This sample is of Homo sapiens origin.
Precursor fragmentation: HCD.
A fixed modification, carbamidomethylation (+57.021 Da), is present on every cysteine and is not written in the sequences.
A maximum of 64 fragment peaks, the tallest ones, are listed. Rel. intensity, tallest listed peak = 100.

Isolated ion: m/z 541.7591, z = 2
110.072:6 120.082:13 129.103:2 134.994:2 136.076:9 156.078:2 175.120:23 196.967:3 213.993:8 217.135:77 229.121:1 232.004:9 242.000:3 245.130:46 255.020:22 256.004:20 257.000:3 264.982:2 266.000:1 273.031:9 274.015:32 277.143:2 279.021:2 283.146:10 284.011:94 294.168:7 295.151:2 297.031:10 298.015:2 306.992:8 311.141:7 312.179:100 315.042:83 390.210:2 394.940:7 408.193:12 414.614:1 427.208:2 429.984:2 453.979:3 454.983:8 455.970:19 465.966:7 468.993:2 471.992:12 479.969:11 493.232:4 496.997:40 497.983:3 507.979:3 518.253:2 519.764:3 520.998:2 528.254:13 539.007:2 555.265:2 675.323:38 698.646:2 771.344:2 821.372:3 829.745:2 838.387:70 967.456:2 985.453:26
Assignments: y2 at 312.18 | a2 at 217.14 | y6 at 838.39 | b2 at 245.13 | y5 at 675.32 | y7 at 985.45 | y1 at 175.12 | F immonium at 120.08 | y4 at 528.25 | b3 at 408.19 | int. FY-CO at 283.15 | Y immonium at 136.08 | y2-H2O at 294.17 | int. FY at 311.14 | H immonium at 110.07 | y7 2+ at 493.23 | y7-H2O at 967.46 | b4 at 555.27 | y2-NH3 at 295.15 | y3 at 427.21 | b6 at 771.34
First choice: PFYFTDHR
Certainty: 0.99
Other candidates: n/a
Modifications: none
Precursor error: +5.1 ppm
Explained intensity: 51%
Taxon: Homo sapiens
Neutral mass: 1081.504 Da
Order not shown by the fragments: none